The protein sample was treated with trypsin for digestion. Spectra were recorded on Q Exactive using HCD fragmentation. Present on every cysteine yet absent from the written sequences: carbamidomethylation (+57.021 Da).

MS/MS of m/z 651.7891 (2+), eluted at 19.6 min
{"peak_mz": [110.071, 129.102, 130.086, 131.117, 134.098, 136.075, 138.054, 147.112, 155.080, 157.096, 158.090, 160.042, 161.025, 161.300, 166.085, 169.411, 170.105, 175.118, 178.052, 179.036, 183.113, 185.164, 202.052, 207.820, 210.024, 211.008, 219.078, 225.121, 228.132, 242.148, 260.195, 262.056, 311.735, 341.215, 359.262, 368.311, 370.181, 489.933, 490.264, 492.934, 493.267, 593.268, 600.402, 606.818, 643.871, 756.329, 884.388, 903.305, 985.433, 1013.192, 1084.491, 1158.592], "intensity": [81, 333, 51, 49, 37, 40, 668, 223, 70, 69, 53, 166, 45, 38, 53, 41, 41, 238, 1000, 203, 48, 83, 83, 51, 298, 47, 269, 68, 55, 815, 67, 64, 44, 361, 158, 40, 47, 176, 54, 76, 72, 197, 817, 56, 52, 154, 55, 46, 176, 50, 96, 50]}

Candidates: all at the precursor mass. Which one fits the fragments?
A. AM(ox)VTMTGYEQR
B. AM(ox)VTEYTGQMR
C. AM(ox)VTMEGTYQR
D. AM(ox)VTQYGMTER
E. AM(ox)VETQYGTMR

AM(ox)VTQYGMTER, choice D. Matched b and y ion counts: 5 for A, 5 for B, 5 for C, 7 for D and 4 for E.

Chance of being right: 99%
Ions assigned:
ion	m/z
y1	175.118
y5	593.268
y6	756.329
y7	884.388
y8	985.433
y9	1084.491
b2	219.078
y1-17	158.090
b2-64	155.080
Y immonium	136.075